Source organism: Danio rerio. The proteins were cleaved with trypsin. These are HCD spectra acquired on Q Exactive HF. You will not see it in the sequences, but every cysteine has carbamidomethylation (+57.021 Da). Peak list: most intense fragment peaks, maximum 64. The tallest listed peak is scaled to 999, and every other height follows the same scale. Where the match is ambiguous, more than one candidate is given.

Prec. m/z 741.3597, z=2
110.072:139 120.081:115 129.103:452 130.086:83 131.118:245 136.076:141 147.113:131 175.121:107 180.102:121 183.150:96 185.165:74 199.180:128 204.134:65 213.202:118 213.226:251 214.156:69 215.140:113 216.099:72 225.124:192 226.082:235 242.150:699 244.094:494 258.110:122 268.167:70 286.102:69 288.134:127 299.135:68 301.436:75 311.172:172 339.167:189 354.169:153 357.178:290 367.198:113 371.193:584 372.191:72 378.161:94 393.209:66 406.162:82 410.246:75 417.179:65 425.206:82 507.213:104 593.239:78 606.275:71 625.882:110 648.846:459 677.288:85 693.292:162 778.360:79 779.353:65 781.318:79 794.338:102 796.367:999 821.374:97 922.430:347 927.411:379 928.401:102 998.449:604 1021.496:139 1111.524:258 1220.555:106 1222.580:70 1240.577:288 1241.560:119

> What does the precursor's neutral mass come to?
Multiplying (m/z − 1.00728) by 2 gives a neutral mass of 1480.705 Da.

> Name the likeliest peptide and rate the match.
LQEIAMPSNMYGK
Probability: 99%

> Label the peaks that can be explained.
y7 (796.367) | b2 (242.150) | y9 (998.449) | b3 (371.193) | y1-H2O (129.103) | y8 (927.411) | y11 (1240.577) | y10 (1111.524) | b2-NH3 (225.124) | b3-NH3 (354.169) | imm Y (136.076) | y1 (147.113) | int. QE (258.110) | y3 (367.198) | y1-NH3 (130.086) | y7-H2O (778.360) | int. PSNMY (593.239) | y11-H2O (1222.580) | a2 (214.156) | int. PSN (299.135) | y7-NH3 (779.353) | y2 (204.134)

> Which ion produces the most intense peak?
Assignment for m/z 796.367: y7, i.e. the last 7 residues (PSNMYGK), charge 1+.

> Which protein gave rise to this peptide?
Acta1 protein (dpp4, B5DDZ4), residues 485 to 497.

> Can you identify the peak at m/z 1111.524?
m/z 1111.524 is due to y10, that is, the last 10 residues (IAMPSNMYGK), charge 1+.